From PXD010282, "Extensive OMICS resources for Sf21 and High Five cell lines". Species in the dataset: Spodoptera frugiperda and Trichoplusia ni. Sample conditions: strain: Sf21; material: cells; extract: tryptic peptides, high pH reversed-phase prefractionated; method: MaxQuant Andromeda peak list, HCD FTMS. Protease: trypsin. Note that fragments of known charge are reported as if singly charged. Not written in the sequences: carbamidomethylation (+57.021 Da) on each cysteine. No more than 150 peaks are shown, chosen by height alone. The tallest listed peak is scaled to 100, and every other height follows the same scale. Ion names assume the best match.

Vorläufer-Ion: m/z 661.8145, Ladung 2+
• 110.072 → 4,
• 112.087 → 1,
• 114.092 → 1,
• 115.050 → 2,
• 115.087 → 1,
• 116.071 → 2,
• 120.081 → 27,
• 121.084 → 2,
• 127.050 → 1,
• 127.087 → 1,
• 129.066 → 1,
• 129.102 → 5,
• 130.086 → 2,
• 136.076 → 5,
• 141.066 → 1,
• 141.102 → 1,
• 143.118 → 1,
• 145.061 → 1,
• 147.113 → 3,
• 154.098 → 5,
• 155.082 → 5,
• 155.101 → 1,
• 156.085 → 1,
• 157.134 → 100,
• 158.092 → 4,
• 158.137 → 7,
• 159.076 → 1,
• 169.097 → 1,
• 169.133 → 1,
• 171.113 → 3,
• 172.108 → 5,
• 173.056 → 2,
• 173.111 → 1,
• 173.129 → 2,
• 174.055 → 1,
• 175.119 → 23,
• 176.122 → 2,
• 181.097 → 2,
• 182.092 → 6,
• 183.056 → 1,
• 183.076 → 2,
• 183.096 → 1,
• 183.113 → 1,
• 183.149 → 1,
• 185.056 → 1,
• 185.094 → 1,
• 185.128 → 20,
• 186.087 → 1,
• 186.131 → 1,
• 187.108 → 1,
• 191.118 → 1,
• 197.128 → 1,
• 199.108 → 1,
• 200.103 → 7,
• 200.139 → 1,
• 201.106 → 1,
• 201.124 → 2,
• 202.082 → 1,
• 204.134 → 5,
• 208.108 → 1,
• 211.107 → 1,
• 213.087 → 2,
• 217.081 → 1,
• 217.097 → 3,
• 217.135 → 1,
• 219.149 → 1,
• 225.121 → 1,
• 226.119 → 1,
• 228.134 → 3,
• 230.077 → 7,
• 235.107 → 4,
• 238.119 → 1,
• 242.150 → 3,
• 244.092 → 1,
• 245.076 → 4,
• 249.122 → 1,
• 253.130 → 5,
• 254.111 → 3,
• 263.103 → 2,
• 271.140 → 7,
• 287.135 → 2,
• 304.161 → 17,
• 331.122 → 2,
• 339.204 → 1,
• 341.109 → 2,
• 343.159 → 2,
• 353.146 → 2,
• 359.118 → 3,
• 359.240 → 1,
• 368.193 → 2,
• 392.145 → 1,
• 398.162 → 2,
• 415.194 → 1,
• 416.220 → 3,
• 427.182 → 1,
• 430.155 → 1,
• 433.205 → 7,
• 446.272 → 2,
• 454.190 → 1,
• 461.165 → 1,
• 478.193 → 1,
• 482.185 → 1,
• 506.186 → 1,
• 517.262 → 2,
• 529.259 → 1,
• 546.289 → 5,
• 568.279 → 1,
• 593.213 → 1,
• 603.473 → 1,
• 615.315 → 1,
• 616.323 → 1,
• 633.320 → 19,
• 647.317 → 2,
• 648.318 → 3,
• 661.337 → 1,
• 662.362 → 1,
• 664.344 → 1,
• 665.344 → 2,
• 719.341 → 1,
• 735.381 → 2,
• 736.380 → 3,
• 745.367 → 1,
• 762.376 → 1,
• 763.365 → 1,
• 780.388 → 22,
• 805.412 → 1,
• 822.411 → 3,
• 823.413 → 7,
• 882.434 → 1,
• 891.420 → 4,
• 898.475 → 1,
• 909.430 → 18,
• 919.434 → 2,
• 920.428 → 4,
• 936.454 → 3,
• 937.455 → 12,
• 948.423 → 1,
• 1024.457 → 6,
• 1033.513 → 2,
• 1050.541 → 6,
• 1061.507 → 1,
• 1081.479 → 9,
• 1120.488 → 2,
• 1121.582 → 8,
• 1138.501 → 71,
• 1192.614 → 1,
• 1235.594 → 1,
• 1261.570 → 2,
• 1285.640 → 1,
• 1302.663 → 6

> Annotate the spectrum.
* 112.087 = Imm-R-NH3
* 115.050 = GG internal
* 120.081 = Imm-F
* 121.084 = Imm-F+i
* 143.118 = IG-CO internal
* 145.061 = GD-CO internal
* 157.134 = a2
* 158.092 = y1-NH3
* 158.137 = a2+i
* 171.113 = IG internal
* 173.056 = GD internal
* 173.129 = SI-CO internal
* 175.119 = y1
* 176.122 = y1+i
* 183.113 = SI-H2O internal
* 185.128 = b2
* 186.131 = b2+i
* 201.124 = SI internal
* 217.081 = DE-CO internal
* 217.097 = FS-H2O internal
* 228.134 = IGG internal
* 230.077 = GGD internal
* 235.107 = FS internal
* 242.150 = b3
* 245.076 = DE internal
* 287.135 = y2-NH3
* 304.161 = y2
* 343.159 = IGGD internal
* 359.118 = GGDE internal
* 392.145 = DEF internal
* 415.194 = y3-H2O
* 433.205 = y3
* 529.259 = y4-NH3
* 546.289 = y4
* 615.315 = y5-H2O
* 633.320 = y5
* 762.376 = y6-H2O
* 763.365 = y6-NH3
* 780.388 = y6
* 891.420 = y7-H2O
* 909.430 = y7
* 1024.457 = y8
* 1081.479 = y9
* 1120.488 = y10-H2O
* 1138.501 = y10

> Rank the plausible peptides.
AIGGDEFSIEER
Est. probability: 99%